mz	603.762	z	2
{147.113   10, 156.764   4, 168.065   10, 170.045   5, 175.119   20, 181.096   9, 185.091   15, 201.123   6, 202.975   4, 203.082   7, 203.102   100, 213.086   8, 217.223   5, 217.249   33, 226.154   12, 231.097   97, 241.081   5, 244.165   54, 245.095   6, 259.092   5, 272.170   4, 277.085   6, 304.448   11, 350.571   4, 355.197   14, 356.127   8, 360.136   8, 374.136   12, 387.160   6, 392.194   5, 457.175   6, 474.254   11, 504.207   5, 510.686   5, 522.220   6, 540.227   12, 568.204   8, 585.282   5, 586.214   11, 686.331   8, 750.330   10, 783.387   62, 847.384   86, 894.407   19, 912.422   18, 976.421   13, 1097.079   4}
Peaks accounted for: y_1 = 147.113, y_2 = 244.165, y_4 = 474.254, y_6 = 750.330, y_7 = 847.384, y_8 = 976.421, b_2 = 231.097, b_3 = 360.136, y_2-H2O = 226.154, y_3-H2O = 355.197, y_5-H2O = 585.282, y_6-CH4SO = 686.331, y_7-CH4SO = 783.387, y_8-CH4SO = 912.422, b_2-H2O = 213.086, b_5-CH4SO = 540.227, b_5-H2O = 586.214, a_2 = 203.102, internal EE-H2O = 241.081, internal PM(+15.99) = 245.095, internal EE = 259.092, internal M(+15.99)E = 277.085, internal EPM(+15.99)-H2O = 356.127, internal EPM(+15.99) = 374.136
Likeliest peptide: TEEPM(+15.99)ETEPK (0.99)
Modifications: oxidation on M5
Share of listed intensity explained: 74%
Cleavages seen: 6 of 9
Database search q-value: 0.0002
Neutral mass: 1205.509 Da
Order not shown by the fragments: T1-E2, M5-E6, T7-E8

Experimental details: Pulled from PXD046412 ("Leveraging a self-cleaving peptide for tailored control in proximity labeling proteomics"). Origin (species): Homo sapiens. Sample conditions: material: cells; extract: streptavidin pull-down of biotinylated proteins. Cleaved with trypsin. Note that the instrument was Q Exactive HF. Where isotope peaks gave a fragment's charge, it was converted to its singly charged m/z.